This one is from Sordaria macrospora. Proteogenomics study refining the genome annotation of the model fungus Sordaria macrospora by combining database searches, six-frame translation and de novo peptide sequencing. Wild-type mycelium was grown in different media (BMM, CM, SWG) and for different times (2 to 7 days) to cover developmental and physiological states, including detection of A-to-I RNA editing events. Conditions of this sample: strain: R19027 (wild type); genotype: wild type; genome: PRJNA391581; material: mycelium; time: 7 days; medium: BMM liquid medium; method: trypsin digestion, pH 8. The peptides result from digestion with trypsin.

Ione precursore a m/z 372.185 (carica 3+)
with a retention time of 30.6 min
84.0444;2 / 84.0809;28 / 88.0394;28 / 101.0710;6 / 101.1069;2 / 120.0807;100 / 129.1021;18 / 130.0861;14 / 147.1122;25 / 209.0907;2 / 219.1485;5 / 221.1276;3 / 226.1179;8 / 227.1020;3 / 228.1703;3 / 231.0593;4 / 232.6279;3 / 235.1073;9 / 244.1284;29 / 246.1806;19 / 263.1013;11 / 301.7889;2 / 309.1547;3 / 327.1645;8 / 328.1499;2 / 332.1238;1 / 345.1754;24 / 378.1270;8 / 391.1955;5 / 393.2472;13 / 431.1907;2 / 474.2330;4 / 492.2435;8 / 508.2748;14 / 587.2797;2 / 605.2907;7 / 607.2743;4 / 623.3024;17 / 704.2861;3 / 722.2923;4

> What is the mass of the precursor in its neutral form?
1113.533 Da, found by subtracting 1.00728 from the m/z and multiplying the difference by 3.

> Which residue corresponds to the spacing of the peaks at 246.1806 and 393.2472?
That is a gap of 147.0666, so it matches phenylalanine (F) (residue mass 147.0684).

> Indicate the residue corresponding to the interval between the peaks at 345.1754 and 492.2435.
The separation is 147.0681, consistent with phenylalanine (F) at residue mass 147.0684.

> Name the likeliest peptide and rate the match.
KDTFDDFVK
Estimated confidence: firm
Other possibilities: none

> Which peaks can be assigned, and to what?
84.08: immonium K-NH3
88.04: immonium D
101.11: a1
120.08: immonium F
129.10: y1-H2O
130.09: y1-NH3
147.11: y1
226.12: b2-H2O
227.10: b2-NH3
228.17: y2-H2O
231.06: DD internal
235.11: FD-CO internal
244.13: b2
246.18: y2
263.10: FD internal
327.16: b3-H2O
328.15: b3-NH3
345.18: b3
378.13: FDD internal
393.25: y3
474.23: b4-H2O
492.24: b4
508.27: y4
605.29: y5-H2O
607.27: b5
623.30: y5
704.29: b6-H2O
722.29: b6

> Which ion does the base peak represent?
It is immonium F at m/z 120.0807: the immonium ion of phenylalanine.

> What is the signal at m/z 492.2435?
m/z 492.2435 is due to b4, that is, the first 4 residues (KDTF), charge 1+.

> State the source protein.
Protein disulfide-isomerase (SMACR_00384, A0A8S8ZR77), residues 28 to 36.

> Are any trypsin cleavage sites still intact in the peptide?
Missed sites: 1, after K1.